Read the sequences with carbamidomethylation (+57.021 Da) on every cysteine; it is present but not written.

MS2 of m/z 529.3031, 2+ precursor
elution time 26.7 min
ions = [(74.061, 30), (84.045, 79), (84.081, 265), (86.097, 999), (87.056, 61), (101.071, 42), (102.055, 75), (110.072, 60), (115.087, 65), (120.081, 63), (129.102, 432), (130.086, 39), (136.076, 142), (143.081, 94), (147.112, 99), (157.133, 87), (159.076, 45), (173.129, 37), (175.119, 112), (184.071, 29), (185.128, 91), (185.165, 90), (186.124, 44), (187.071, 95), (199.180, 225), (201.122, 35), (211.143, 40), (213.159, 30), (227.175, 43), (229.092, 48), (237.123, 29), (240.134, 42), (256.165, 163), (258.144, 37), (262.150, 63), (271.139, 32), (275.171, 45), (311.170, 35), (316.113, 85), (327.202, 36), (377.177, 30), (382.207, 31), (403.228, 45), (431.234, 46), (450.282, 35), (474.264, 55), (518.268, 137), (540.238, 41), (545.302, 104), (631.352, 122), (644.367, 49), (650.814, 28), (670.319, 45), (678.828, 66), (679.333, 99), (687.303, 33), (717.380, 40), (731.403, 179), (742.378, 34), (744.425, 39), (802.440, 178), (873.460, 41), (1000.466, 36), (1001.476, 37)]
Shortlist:
1. AAIASVAAQGKA | 0.99
Modifications: none
Molecular formula: C45H80N14O15
Precursor error: -1.0 ppm
Intensity explained: 44%
Bonds covered: 8 of 11
Protein's organism: Nasonia vitripennis
Observed mass: 1056.592 Da
Peptide ends: one end was not made by the enzyme
Order taken from the database: G10-A12
Fragment annotation: 86.097 Imm-L/I, 84.081 Imm-K-NH3, 731.403 y8+, 802.440 y9+, 256.165 b3+, 545.302 y6+, 143.081 b2+, 84.045 Imm-Q-NH3, 115.087 a2+, 474.264 y5+, 644.367 y7+, 275.171 y3+, 403.228 y4+, 101.071 Imm-Q, 258.144 y3-NH3+, 327.202 b4+, 201.122 y2-NH3+, 271.139 int AAQ

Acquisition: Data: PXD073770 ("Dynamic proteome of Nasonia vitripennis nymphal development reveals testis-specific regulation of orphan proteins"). Source species: Nasonia vitripennis. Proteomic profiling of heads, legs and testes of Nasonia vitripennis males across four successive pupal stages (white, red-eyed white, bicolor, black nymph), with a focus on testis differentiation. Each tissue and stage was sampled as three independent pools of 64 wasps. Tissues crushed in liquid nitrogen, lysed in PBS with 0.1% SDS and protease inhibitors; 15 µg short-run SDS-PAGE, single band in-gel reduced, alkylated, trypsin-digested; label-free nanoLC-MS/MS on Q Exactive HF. Peptides were generated by digestion with trypsin. MS used: Q Exactive HF.